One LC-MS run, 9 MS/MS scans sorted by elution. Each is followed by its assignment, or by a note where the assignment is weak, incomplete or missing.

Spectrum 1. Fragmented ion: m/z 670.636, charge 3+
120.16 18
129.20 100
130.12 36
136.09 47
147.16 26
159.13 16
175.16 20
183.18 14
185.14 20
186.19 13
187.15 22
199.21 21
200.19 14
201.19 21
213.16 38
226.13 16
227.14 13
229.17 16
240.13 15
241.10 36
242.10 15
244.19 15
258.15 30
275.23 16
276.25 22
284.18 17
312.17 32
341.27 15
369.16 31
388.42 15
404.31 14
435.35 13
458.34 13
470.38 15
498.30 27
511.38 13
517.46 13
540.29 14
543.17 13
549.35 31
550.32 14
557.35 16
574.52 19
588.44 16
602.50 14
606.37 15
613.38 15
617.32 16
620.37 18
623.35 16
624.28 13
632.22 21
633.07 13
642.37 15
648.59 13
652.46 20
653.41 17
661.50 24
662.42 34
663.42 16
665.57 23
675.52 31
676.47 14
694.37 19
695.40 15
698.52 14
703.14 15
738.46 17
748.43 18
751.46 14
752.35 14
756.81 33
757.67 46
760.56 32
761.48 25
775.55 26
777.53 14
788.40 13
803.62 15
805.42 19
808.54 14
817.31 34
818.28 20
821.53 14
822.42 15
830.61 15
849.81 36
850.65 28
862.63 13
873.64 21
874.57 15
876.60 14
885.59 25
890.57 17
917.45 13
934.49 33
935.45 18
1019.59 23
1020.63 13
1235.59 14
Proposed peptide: C[+39.9949]PAGEYSDKEDLLNC[+57.0215]KK
P(correct): 75%
Alternatives: anything else (confidence 25%)
Assignments:
129.20 → y1-H2O
136.09 → imm(Y)
213.16 → a2
241.10 → b2
849.81 → y14^2+
662.42 → y5
756.81 → y12^2+
312.17 → b3
369.16 → b4
675.52 → y11^2+
549.35 → y4
498.30 → b5
147.16 → y1
775.55 → y6
885.59 → y15^2+
1019.59 → y8
574.52 → y9^2+
890.57 → y7
284.18 → a3
663.42 → y5 iso1
275.23 → y2
388.42 → y6^2+
550.32 → y4 iso1
1235.59 → b11
821.53 → y13^2+
1020.63 → y8 iso1
435.35 → y3
788.40 → b14^2+

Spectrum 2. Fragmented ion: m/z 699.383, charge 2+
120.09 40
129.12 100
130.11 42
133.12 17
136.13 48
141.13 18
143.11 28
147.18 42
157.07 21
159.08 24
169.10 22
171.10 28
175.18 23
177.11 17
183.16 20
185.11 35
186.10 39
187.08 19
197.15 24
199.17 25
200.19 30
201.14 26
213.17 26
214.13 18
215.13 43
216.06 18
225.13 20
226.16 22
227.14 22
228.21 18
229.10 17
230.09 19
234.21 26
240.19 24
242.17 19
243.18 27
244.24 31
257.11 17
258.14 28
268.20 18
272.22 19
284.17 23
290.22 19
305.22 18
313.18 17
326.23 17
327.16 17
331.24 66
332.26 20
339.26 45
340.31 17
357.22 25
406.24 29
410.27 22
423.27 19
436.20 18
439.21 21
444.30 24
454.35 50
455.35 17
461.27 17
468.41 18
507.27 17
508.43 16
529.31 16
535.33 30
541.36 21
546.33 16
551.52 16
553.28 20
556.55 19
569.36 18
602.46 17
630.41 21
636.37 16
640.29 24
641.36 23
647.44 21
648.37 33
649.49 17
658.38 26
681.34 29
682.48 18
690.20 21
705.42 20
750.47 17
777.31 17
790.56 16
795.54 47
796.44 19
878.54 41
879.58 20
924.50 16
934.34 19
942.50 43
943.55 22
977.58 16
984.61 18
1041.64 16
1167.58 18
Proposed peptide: KNPNFDQPVLPK with an M+1 precursor
P(correct): 90%
Alternatives: KNPN[+0.9840]FDQPVLPK (confidence 5%)
Assignments, taking the likeliest candidate:
129.12 → y1-H2O
454.35 → b4
339.26 → y3-H2O
215.13 → a2
147.18 → y1
120.09 → imm(F)
244.24 → y2
535.33 → y5-H2O
243.18 → b2
357.22 → y3
226.16 → b2-NH3
943.55 → y8
690.20 → precursor-H2O^2+
225.13 → b2-H2O
553.28 → y5
436.20 → b4-H2O
455.35 → b4 iso1
924.50 → b8-NH3
529.31 → y9^2+

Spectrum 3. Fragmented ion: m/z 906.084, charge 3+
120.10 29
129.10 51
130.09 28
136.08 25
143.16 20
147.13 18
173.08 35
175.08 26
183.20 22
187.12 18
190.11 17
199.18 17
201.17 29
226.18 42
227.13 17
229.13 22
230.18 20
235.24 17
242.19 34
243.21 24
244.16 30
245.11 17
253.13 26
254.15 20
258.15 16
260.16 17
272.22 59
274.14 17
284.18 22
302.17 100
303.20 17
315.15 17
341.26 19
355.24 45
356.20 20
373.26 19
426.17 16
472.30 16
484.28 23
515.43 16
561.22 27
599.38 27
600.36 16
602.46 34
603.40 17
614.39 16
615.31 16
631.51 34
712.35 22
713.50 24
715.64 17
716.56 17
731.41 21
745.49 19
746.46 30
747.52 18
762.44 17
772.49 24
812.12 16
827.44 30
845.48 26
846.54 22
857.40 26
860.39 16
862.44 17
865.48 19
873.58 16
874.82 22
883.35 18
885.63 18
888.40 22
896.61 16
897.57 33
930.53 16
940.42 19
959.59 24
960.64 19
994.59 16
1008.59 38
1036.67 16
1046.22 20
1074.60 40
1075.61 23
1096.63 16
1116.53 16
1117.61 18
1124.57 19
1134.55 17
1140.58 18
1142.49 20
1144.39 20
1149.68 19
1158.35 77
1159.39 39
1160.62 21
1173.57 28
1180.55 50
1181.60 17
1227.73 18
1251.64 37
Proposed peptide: DGEVPQEEDIDLSDVDLDEPEKTK with an M+1 precursor
P(correct): 99%
Alternatives: none in contention
Assignments:
302.17 → b3
1158.35 → y20^2+
129.10 → y1-H2O
1074.60 → y9
173.08 → b2
602.46 → y5
1173.57 → y10
959.59 → y8
1075.61 → y9 iso1
284.18 → b3-H2O
731.41 → y6
960.64 → y8 iso1
373.26 → a4
147.13 → y1
603.40 → y5 iso1
274.14 → a3

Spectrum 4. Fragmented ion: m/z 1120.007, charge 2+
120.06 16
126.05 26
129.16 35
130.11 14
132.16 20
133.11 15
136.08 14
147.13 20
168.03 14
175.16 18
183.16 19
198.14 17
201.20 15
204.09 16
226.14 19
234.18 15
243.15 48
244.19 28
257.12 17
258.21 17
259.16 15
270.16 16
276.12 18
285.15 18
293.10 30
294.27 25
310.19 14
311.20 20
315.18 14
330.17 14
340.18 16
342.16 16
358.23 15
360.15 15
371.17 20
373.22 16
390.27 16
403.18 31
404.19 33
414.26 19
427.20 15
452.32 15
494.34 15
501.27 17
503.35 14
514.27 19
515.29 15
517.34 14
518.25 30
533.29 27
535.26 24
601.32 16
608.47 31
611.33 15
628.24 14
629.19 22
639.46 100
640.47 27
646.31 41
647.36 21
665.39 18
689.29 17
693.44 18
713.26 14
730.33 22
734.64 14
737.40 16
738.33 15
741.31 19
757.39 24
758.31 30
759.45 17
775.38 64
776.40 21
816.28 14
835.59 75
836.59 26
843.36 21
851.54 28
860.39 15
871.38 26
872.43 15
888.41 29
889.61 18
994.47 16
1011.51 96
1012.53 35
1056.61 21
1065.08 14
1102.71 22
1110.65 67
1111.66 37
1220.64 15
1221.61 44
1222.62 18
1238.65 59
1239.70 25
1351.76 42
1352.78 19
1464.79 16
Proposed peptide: [+57.0215]-GQC[+57.0215]DQELIQVC[+57.0215]NENSLFK
P(correct): 65%
Alternatives: anything else (confidence 35%)
Assignments:
1011.51 → y8
1110.65 → y9
775.38 → b6
1238.65 → y10
243.15 → b2
1221.61 → y10-NH3
1351.76 → y11
646.31 → b5
1012.53 → y8 iso1
129.16 → y1-H2O
403.18 → b3
608.47 → y5
758.31 → b6-NH3
518.25 → b4
888.41 → b7
851.54 → y7
871.38 → b7-NH3
294.27 → y2
1239.70 → y10 iso1
757.39 → b6-H2O
629.19 → b5-NH3
776.40 → b6 iso1
647.36 → b5 iso1
147.13 → y1
1352.78 → y11 iso1
226.14 → b2-NH3
1222.62 → y10-NH3 iso1
759.45 → b6-NH3 iso1
501.27 → b4-NH3
737.40 → y6
1464.79 → y12
994.47 → y8-NH3
390.27 → y3-NH3
120.06 → imm(F)
1220.64 → y10-H2O
860.39 → a7
494.34 → y4
872.43 → b7-NH3 iso1
628.24 → b5-H2O

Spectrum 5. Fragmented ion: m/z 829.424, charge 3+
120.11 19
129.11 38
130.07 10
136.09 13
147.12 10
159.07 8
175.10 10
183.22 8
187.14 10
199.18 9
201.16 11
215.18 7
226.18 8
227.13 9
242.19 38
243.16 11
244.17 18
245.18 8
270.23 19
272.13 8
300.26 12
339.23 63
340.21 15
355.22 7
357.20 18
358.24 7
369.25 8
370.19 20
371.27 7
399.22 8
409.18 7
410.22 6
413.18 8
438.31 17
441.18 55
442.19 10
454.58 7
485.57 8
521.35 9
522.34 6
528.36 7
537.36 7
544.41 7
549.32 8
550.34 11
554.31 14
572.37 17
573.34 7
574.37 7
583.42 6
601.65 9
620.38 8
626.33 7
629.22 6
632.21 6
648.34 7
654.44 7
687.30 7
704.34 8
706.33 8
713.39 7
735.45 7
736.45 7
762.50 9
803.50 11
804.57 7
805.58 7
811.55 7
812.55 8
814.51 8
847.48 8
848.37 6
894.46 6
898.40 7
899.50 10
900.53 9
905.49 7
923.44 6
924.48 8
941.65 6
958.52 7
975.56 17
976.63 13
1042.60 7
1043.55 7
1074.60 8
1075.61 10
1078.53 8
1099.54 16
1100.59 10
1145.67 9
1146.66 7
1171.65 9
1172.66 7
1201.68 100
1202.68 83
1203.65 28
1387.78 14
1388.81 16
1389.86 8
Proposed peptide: HSAIYPTEAELQAVQNIVSASEK with an M+1 precursor
P(correct): 99%
Alternatives: none in contention
Assignments:
129.11 → y1-H2O
975.56 → y9
572.37 → b5
1099.54 → b10
554.31 → b5-H2O
136.09 → imm(Y)
976.63 → y9 iso1
550.34 → b10^2+
899.50 → b8
1100.59 → b10 iso1
147.12 → y1
1145.67 → y11
521.35 → y5
847.48 → y8
1074.60 → y10
706.33 → b13^2+
620.38 → y6
409.18 → b4
958.52 → y9-NH3
1146.66 → y11 iso1

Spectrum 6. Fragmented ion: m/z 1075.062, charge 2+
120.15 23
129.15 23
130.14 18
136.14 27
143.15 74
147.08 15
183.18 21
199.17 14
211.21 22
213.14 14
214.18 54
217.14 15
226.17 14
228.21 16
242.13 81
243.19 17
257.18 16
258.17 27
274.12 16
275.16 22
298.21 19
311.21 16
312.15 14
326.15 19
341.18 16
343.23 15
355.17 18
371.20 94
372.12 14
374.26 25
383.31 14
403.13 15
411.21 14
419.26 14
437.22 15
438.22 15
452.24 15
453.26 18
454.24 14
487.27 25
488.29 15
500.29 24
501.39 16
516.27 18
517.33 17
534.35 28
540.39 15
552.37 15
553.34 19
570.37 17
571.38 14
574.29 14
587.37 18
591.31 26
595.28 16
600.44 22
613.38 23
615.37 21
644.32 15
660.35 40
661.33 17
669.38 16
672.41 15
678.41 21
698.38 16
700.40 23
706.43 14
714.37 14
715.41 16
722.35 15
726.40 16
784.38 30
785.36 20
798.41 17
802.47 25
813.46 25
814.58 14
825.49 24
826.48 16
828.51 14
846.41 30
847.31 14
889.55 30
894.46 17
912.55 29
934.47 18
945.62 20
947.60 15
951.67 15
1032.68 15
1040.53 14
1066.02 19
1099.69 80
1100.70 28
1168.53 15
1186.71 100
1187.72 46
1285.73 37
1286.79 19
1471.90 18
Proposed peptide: [+57.0215]-LAEYGSWVSPISSDLLVQK
P(correct): 70%
Alternatives: anything else (confidence 30%)
Assignments:
1186.71 → y11
371.20 → b3
242.13 → b2
1099.69 → y10
143.15 → a1
214.18 → a2
1187.72 → y11 iso1
660.35 → b6-H2O
1285.73 → y12
889.55 → y8
846.41 → b7-H2O
1100.70 → y10 iso1
534.35 → b4
258.17 → y2-NH3
136.14 → imm(Y)
591.31 → b5
487.27 → y4
802.47 → y7
374.26 → y3
129.15 → y1-H2O
600.44 → y5
275.16 → y2
678.41 → b6
1066.02 → precursor-H2O^2+
1286.79 → y12 iso1
516.27 → b4-H2O
1471.90 → y13
661.33 → b6-H2O iso1
715.41 → y6
698.38 → y6-NH3
257.18 → y2-H2O
343.23 → a3
147.08 → y1
372.12 → b3 iso1
847.31 → b7-H2O iso1

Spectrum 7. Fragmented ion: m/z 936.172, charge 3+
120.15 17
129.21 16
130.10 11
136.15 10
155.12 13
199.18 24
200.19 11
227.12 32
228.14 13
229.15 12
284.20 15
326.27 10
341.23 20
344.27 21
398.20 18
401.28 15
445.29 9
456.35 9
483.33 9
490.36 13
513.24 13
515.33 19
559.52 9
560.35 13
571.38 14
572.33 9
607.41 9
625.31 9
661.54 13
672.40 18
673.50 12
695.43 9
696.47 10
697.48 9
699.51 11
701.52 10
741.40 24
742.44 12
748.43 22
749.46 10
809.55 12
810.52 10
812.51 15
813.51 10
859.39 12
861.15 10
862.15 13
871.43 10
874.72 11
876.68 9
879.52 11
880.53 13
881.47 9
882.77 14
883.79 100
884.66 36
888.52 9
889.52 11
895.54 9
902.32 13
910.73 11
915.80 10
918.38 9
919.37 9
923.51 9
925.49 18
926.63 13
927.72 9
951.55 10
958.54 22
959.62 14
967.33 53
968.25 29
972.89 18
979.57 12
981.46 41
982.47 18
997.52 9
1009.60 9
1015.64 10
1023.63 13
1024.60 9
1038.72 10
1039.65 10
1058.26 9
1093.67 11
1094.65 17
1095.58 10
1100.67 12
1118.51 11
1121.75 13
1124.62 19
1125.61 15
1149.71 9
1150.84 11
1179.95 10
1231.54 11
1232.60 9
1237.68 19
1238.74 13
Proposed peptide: ITKLDQILLNGNNITM[+57.0215]LIPGGEGPEV
P(correct): 20%
Alternatives: ITKLDQILLNGNNITMLIPGGE[+57.0215]GPEV (confidence 5%); anything else (confidence 75%)
Assignments, taking the likeliest candidate:
741.40 → y8
344.27 → y3
401.28 → y4
812.51 → b7
571.38 → b5
742.44 → y8 iso1
699.51 → b6
1038.72 → b9
326.27 → b3-NH3 or y3-H2O
813.51 → b7 iso1
456.35 → b4

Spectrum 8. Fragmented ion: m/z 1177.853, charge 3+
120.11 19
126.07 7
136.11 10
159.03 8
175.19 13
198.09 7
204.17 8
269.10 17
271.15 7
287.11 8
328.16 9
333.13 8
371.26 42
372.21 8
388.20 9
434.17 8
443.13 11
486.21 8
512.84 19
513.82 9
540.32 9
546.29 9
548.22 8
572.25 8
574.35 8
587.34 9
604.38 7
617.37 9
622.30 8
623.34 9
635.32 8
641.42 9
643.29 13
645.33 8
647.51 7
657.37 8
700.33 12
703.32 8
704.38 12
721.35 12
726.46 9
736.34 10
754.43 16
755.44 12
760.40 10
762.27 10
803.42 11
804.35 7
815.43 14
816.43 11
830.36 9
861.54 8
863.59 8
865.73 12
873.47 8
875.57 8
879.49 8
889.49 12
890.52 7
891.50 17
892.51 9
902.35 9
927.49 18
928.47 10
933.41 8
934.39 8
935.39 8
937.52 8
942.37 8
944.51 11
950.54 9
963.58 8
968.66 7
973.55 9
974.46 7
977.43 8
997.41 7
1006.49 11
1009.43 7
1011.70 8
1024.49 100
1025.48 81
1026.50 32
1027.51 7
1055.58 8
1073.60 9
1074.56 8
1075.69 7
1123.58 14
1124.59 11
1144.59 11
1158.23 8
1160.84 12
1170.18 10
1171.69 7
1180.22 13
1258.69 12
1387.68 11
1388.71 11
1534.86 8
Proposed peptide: SADSNFVSASVDDPDDAFVGFTYVPPSEETLHD with an M+1 precursor
P(correct): 90%
Alternatives: none in contention
Assignments:
1024.49 → y9
1025.48 → y9 iso1
120.11 → imm(F)
512.84 → y9^2+
927.49 → y8
1123.58 → y10
704.38 → b7-NH3
721.35 → b7
1124.59 → y10 iso1
1006.49 → y9-H2O
1387.68 → y12
1388.71 → y12 iso1
928.47 → y8 iso1
136.11 → imm(Y)
830.36 → y7
879.49 → b9
159.03 → b2
703.32 → b7-H2O
333.13 → a4
622.30 → b6
1534.86 → y13
1171.69 → precursor-H2O^3+
271.15 → y2

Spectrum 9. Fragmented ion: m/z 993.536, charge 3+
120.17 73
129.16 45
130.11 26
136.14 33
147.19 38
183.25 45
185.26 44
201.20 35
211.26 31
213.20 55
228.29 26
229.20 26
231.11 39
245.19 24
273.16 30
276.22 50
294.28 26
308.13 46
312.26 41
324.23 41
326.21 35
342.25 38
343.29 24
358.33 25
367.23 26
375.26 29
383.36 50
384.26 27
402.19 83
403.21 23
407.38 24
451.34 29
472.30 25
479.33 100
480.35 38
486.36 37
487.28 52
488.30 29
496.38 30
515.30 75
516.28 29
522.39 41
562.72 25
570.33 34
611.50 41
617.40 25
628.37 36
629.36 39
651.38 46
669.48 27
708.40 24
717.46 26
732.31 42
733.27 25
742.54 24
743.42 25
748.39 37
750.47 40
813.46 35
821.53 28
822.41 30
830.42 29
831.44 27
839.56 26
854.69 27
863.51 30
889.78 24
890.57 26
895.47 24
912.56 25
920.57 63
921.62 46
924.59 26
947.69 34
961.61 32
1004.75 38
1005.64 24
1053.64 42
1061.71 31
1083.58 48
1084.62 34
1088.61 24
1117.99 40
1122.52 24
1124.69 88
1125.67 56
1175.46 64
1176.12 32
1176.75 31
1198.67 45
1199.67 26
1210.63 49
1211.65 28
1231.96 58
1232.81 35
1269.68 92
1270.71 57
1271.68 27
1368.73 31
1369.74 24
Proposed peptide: VIVAINKDAEAPIFQVADYGLVEDLFK with an M+1 precursor
P(correct): 99%
Alternatives: none in contention
Assignments:
1269.68 → y11
1124.69 → b11
120.17 → imm(F)
920.57 → y8
1270.71 → y11 iso1
1125.67 → b11 iso1
213.20 → b2
383.36 → b4
276.22 → y2-H2O
1083.58 → y9
651.38 → y5
921.62 → y8 iso1
1198.67 → y10
129.16 → y1-H2O
185.26 → a2
1053.64 → b10
611.50 → b12^2+
522.39 → y4
312.26 → b3
750.47 → y6
147.19 → y1
1084.62 → y9 iso1
136.14 → imm(Y)
1368.73 → y12
496.38 → b5
822.41 → y14^2+
863.51 → y7
1199.67 → y10 iso1
924.59 → b9
890.57 → b17^2+
294.28 → y2 or b3-H2O
1369.74 → y12 iso1
407.38 → y3
889.78 → y24^3+

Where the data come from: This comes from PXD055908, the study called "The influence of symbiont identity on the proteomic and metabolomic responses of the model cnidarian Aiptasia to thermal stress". This one is from Exaiptasia diaphana. Digestion of the proteins employed trypsin. The measurements used Orbitrap Fusion Lumos as the mass spectrometer and HCD for fragmentation. Low-resolution MS/MS; allow 0.5 m/z on fragment masses.